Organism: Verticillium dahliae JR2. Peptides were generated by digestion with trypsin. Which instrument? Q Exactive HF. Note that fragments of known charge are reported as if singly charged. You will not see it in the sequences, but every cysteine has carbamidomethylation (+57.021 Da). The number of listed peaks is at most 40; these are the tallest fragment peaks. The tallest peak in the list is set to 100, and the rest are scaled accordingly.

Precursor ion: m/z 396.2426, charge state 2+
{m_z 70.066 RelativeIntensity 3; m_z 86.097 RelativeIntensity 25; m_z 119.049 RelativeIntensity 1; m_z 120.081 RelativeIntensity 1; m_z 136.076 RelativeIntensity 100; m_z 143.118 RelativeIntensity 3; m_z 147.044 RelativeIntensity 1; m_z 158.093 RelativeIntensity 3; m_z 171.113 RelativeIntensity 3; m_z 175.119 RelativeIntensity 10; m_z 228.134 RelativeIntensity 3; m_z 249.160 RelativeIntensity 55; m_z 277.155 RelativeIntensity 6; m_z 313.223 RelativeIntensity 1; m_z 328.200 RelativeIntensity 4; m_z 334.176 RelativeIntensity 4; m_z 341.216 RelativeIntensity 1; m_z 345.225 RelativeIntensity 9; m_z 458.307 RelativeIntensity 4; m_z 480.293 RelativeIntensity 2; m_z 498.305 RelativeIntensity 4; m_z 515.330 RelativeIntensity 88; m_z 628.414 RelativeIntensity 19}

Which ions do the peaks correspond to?
y1 +R 175.119; y3 +GL 345.225; y4 +L 458.307; y5 +G 515.330; y6 +L 628.414; b2 +YL 277.155; b3 +G 334.176; y1-NH3 158.093; y3-NH3 328.200; y5-NH3 498.305; a2 249.160; LG-CO internal 143.118; LG internal 171.113; GLG internal 228.134; LGLG internal 341.216; Imm-L/I 86.097; Imm-Y 136.076

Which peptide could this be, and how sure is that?
1. YLGLGLR, probability 99%

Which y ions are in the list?
y1, y3, y4, y5 and y6.

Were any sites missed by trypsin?
No site was missed.

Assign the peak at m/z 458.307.
m/z 458.307 represents y4, namely the last 4 residues (LGLR), charge 1+.